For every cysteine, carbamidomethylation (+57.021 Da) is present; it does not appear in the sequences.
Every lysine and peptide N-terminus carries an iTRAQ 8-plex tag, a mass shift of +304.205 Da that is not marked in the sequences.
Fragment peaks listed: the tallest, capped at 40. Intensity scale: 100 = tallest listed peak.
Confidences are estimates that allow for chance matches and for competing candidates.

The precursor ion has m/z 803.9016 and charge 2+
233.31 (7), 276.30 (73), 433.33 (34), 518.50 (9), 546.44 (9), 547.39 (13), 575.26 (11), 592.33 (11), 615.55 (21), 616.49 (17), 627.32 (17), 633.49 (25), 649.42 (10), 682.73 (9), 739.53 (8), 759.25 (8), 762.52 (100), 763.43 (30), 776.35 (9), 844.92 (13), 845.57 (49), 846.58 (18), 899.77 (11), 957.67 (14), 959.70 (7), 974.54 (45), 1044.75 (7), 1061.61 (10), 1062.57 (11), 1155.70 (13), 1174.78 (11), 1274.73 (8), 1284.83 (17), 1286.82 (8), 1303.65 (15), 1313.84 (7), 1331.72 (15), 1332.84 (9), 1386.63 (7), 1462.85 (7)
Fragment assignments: 276.30 -> y2, 762.52 -> y7, 974.54 -> y9, 1061.61 -> y10, 1174.78 -> y11, 433.33 -> b1, 546.44 -> b2, 633.49 -> b3, 845.57 -> b5, 959.70 -> b7, 1331.72 -> b10, 615.55 -> b3-H2O, 1313.84 -> b10-H2O, 518.50 -> a2, 763.43 -> y7 iso1, 846.58 -> b5 iso1, 1332.84 -> b10 iso1
Candidate: QLSPN[Deamidated]GGQEDTR
Estimated probability: 0.98
Modifications: deamidation on N5 | Calculated monoisotopic mass: 1605.7901 Da | Cleavages seen: 6 of 11 | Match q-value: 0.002 | Protein match: C-Jun-amino-terminal kinase-interacting protein 3 (Mapk8ip3, E9PSK7) | Stretches of unproven order: P4-N5, Q8-D10, T11-R12

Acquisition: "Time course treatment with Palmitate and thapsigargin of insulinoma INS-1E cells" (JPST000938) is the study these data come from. The sample was obtained from Rattus rattus. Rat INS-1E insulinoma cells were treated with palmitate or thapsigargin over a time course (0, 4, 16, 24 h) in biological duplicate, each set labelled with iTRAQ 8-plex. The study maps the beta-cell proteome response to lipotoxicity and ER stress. The sample: material: INS-1E insulinoma cells; strain: INS-1E. The digest was prepared with trypsin. How were the spectra acquired? On LTQ Orbitrap Velos, using CID. Fragment m/z values are accurate only to about 0.5.